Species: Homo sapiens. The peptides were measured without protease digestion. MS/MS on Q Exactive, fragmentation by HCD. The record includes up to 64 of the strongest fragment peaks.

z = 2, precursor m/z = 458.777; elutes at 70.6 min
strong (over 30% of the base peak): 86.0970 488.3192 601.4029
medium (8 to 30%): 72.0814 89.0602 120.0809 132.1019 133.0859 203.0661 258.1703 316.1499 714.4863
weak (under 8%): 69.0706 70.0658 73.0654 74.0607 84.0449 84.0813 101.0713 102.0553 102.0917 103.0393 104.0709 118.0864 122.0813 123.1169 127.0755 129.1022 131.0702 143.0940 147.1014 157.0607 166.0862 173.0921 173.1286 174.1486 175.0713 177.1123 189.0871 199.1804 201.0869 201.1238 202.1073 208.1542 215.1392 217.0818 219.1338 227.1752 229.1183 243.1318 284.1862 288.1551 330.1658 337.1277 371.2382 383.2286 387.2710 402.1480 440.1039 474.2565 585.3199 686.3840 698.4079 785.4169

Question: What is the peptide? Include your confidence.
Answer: SDIITRIV - good

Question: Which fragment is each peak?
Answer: 72.0814 -> imm(V) | 74.0607 -> imm(T) | 86.0970 -> imm(L/I) | 118.0864 -> y1 | 175.0713 -> a2 | 199.1804 -> int II-28 | 201.1238 -> int DI-28 | 203.0661 -> b2 | 215.1392 -> int IT | 227.1752 -> int II | 229.1183 -> int DI | 288.1551 -> a3 | 316.1499 -> b3 | 371.2382 -> int ITR | 387.2710 -> y3 | 488.3192 -> y4 | 601.4029 -> y5 | 686.3840 -> b6 | 714.4863 -> y6

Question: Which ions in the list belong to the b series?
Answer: b2, b3 and b6.

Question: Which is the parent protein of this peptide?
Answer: Choline-phosphate cytidylyltransferase A (PCYT1A, P49585), residues 203 to 210 (shared; other genes: 1).

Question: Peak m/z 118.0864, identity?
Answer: Ion: y1. m/z: 118.0864. Corresponds to the last residue (V), charge 1+.